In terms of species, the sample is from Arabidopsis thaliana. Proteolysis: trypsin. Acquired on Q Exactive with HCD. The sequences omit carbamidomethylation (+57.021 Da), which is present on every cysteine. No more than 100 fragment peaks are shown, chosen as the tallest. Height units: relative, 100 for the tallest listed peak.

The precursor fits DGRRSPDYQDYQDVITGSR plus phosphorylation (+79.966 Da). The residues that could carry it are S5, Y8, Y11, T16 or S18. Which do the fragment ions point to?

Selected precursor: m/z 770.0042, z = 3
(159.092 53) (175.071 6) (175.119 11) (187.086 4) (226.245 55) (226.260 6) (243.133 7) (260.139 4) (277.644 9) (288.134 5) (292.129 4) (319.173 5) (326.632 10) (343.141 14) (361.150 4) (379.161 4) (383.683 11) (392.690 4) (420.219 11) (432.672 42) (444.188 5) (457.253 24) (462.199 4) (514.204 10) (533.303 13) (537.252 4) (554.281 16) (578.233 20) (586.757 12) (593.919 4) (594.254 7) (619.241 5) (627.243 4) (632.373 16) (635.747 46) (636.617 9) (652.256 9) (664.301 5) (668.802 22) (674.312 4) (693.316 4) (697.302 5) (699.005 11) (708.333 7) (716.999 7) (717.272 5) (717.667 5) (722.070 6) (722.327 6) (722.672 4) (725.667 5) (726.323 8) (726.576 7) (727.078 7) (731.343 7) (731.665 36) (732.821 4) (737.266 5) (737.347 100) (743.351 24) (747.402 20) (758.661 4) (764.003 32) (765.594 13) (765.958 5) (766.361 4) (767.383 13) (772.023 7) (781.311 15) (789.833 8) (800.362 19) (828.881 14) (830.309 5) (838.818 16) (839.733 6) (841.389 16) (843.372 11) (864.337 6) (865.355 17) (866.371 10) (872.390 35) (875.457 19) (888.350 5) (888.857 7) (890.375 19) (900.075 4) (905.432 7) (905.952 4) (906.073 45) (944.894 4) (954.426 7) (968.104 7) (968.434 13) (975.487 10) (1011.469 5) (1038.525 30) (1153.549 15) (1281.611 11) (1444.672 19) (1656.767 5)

S5 is the site: DGRRS(+79.97)PDYQDYQDVITGSR. b7++ at 432.672, y14++ at 828.881 and y12+ at 1444.672 can be explained by S5 but not by Y8. ion(s): b7++ at 432.672, b10++ at 635.747 and y9+ at 1038.525 | fits: S5 | does not fit: Y11. It is S5, and not T16, that fits b7++ at 432.672, b10++ at 635.747 and y9+ at 1038.525.

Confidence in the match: 99%
Peak annotations: 175.119: y1+, 319.173: y3+, 420.219: y4+, 533.303: y5+, 632.373: y6+, 747.402: y7+, 875.457: y8+, 1038.525: y9+, 1153.549: y10+, 1281.611: y11+, 1444.672: y12+, 1656.767: y14+, 828.881: y14++, 731.665: y18+++, 243.133: b4++, 652.256: b5+, 326.632: b5++, 864.337: b7+, 432.672: b7++, 514.204: b8++, 578.233: b9++, 635.747: b10++, 717.272: b11++, 781.311: b12++, 838.818: b13++, 888.350: b14++, 944.894: b15++, 554.281: b5-H3PO4+, 277.644: b5-H3PO4++, 766.361: b7-H3PO4+, 383.683: b7-H3PO4++, 586.757: b10-H3PO4++, 789.833: b13-H3PO4++, 830.309: b13-NH3++, 737.347: prec-H3PO4+++, 764.003: prec-H2O+++, 292.129: int(YQ), 619.241: int(PDYQD), 888.857: b14++ M+1